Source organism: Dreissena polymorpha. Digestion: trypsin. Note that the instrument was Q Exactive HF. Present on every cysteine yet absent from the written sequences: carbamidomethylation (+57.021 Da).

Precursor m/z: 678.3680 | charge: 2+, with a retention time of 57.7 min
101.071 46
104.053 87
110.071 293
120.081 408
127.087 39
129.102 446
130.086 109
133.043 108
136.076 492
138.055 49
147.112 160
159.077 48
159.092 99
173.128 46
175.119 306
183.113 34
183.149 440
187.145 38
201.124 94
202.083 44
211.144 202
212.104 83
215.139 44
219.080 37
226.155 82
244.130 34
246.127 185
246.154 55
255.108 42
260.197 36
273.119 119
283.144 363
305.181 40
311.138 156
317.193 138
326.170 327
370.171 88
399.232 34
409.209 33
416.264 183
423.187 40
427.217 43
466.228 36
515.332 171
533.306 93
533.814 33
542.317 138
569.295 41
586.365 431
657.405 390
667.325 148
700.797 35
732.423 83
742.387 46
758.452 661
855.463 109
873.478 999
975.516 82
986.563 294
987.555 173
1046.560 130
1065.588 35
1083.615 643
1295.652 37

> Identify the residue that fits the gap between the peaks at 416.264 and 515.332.
Measured gap 99.068 versus residue mass 99.068: a match to valine (V).

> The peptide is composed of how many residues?
14 residues in total.

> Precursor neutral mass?
Neutral mass: 1354.721 Da; formula: (m/z − 1.00728) × 2.

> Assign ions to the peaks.
175.119: y(1) +R, 246.154: y(2) +A, 317.193: y(3) +A, 416.264: y(4) +V, 515.332: y(5) +V, 586.365: y(6) +A, 657.405: y(7) +A, 758.452: y(8) +T, 873.478: y(9) +D, 986.563: y(10) +L, 1083.615: y(11) +P, 542.317: y(11)++, 159.077: b(2) +AS, 273.119: b(3) +N, 370.171: b(4) +P, 399.232: y(4)-NH3, 855.463: y(9)-H2O, 533.306: y(11)-H2O++, 255.108: b(3)-H2O, 466.228: b(5)-NH3, 183.149: internal PL-CO, 202.083: internal SN, 211.144: internal PL, 212.104: internal NP, 244.130: internal TAA, 326.170: internal PLD, 427.217: internal PLDT, 569.295: internal PLDTAA

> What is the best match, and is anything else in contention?
ASNPLDTAAVVAAR
Reliability: very high, 99%
Lower-ranked matches: -

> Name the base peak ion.
Ion: y(9). m/z: 873.478. Corresponds to the last 9 residues (DTAAVVAAR), charge 1+.

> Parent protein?
Lysosomal Pro-X carboxypeptidase (DPMN_116222, A0A9D4KNF7), residues 440 to 453.